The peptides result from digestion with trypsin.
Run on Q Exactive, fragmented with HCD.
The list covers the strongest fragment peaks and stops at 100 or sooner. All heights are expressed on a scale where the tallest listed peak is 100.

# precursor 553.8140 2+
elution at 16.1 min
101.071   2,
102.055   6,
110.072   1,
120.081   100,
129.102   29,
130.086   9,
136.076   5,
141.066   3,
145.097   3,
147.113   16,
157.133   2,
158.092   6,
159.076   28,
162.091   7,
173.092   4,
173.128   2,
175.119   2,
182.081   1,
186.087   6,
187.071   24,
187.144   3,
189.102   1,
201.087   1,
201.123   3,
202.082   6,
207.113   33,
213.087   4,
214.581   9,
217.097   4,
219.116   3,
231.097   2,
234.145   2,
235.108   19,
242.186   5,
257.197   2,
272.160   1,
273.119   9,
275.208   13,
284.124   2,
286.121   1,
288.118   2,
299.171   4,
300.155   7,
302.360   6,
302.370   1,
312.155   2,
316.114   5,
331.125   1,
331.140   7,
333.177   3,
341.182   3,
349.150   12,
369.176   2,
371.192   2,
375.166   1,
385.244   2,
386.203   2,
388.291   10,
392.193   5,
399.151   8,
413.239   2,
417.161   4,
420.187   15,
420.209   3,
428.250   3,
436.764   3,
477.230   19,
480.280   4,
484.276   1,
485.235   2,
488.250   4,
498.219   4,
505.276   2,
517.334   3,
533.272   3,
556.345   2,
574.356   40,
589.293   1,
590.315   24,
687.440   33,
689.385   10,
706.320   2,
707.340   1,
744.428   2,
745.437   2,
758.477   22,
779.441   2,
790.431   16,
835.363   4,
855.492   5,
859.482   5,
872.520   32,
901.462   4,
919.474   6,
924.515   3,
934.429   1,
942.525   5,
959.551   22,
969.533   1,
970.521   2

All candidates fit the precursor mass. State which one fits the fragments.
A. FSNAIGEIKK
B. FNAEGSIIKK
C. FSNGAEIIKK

Answer: A (FSNAIGEIKK). For the b and y ions, the match counts are 15 for A, 5 for B and 10 for C.

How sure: 99%
Annotated peaks: 102.06 E immonium | 120.08 F immonium | 129.10 y1-H2O | 130.09 y1-NH3 | 147.11 y1 | 158.09 int. NA-CO | 159.08 int. GE-CO | 186.09 int. NA | 187.07 int. GE | 202.08 int. SN | 207.11 a2 | 217.10 b2-H2O | 235.11 b2 | 242.19 int. IK | 257.20 y2-H2O | 273.12 int. SNA | 275.21 y2 | 299.17 int. NAI | 300.16 int. IGE | 331.14 b3-H2O | 349.15 b3 | 371.19 int. AIGE | 386.20 int. SNAI | 388.29 y3 | 392.19 a4 | 413.24 int. IGEI | 420.19 b4 | 428.25 y8-NH3^2+ | 436.76 y8^2+ | 480.28 y9^2+ | 505.28 a5 | 517.33 y4 | 533.27 b5 | 556.35 y5-H2O | 574.36 y5 | 687.44 y6 | 758.48 y7 | 855.49 y8-NH3 | 872.52 y8 | 942.53 y9-NH3 | 959.55 y9